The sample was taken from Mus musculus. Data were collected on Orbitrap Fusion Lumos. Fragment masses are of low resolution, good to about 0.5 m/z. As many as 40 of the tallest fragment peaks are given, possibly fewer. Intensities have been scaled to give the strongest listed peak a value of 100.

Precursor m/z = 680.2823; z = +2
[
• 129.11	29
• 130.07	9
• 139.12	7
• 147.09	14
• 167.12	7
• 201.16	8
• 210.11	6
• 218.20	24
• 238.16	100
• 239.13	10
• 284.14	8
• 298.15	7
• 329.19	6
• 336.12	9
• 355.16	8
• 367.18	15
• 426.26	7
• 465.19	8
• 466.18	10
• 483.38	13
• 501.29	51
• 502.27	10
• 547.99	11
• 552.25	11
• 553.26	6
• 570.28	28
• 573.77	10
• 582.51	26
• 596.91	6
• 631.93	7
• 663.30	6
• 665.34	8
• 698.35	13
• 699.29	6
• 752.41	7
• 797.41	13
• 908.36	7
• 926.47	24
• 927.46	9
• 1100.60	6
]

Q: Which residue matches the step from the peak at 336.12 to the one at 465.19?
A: The step is 129.07; glutamate (E) has residue mass 129.04 and matches it.

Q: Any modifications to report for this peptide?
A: Yes. To report: phosphorylation on S1 and phosphorylation on S7.

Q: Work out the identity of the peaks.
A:
129.11,y1-H2O
147.09,y1
167.12,b2-H3PO4
201.16,y2-NH3
218.20,y2
238.16,b3-H3PO4
298.15,b6-H3PO4 2+
329.19,y3-H2O
336.12,b3
367.18,b4-H3PO4
465.19,b4
466.18,b5-H3PO4
501.29,y5
502.27,y5 isotope
547.99,y11-H3PO4 2+
570.28,y6-H3PO4
596.91,y11 2+
698.35,y7-H3PO4
699.29,y7-H3PO4 isotope
797.41,y8-H3PO4
926.47,y9-H3PO4
927.46,y9-H3PO4 isotope

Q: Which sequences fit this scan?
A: S(+79.97)PAEVKS(+79.97)PGEAK (0.99)